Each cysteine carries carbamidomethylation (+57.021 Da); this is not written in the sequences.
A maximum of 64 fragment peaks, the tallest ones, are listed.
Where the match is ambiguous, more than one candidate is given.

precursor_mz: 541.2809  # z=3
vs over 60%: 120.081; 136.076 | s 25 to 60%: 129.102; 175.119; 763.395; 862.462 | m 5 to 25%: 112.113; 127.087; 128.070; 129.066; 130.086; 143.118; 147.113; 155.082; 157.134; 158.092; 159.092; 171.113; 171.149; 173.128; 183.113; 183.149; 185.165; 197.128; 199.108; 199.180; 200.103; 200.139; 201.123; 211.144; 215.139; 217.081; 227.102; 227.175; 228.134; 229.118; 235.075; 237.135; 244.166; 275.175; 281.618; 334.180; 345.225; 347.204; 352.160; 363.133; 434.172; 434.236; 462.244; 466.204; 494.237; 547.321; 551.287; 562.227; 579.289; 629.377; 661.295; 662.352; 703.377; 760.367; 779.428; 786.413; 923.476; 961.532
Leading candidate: AM(+31.99)GAAQVVVTDLSATR (prob. 85%) or something unlisted (prob. 15%)
Mods: dioxidation on M2
Matched intensity: 29%
Bond coverage: 12 of 15
Protein: Sorbitol dehydrogenase (SORD, Q00796)
Protein positions: 194-209
Protein's organism: Homo sapiens
Observed mass: 1620.821 Da
Order taken from the database: A1-M2, G3-A4, A14-T15
Assigned peaks: 158.092 is y1-NH3 | 175.119 is y1 | 200.103 is int. GAA | 235.075 is b2 | 347.204 is y3 | 363.133 is b4 | 434.172 is b5 | 434.236 is y4 | 547.321 is y5 | 562.227 is b6 | 661.295 is b7 | 662.352 is y6 | 760.367 is b8 | 763.395 is y7 | 862.462 is y8 | 961.532 is y9

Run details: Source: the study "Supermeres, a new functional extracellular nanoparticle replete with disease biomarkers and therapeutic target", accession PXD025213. The material is from Homo sapiens. Protease used: trypsin. Acquisition: HCD on Q Exactive Plus.